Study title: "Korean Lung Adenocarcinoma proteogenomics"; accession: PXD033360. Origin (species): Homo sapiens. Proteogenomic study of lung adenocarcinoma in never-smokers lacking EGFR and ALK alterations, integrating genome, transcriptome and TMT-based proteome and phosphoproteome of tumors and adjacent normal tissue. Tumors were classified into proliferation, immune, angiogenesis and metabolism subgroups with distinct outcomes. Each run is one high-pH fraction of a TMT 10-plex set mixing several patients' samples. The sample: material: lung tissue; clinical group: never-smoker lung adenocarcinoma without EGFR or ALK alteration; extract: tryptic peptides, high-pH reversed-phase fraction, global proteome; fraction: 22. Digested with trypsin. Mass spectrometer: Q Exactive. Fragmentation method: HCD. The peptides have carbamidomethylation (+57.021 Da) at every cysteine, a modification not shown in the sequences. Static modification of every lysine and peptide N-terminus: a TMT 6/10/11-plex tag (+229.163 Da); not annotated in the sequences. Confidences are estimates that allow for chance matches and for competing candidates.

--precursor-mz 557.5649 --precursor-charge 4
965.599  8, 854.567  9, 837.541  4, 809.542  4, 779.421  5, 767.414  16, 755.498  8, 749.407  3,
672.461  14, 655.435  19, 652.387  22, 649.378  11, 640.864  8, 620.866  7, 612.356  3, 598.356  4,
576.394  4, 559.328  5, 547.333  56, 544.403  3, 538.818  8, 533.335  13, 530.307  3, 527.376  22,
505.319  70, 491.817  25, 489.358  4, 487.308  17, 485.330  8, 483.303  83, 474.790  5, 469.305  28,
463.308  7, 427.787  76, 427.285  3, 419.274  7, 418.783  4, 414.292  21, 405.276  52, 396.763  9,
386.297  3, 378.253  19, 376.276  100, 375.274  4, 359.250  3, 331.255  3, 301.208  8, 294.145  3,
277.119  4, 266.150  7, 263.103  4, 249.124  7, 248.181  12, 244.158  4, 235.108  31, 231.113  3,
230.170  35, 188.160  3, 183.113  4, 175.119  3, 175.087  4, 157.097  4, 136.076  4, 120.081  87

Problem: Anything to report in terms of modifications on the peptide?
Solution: Yes, it bears oxidation on M5.

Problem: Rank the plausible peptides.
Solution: ALLQM[+15.9949]VQQFGVDFEK (probable, 90%)

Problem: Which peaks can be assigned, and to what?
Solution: y1 at 376.276; imm. F at 120.081; y2 at 505.319; whole tag at 230.170; y3 at 652.387; b3 at 527.376; b2 at 414.292; b4 at 655.435; y2-H2O at 487.308; y4 at 767.414; b1 at 301.208; b7-CH4SO at 965.599; b6-CH4SO at 837.541; y2-H2O²⁺ at 244.158; y4-H2O at 749.407; y1-NH3 at 359.250; a2 at 386.297

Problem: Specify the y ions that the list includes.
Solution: y1, y2, y3 and y4.

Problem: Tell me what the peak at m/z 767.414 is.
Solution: You are looking at y4 at m/z 767.414, which corresponds to the last 4 residues (DFEK), charge 1+.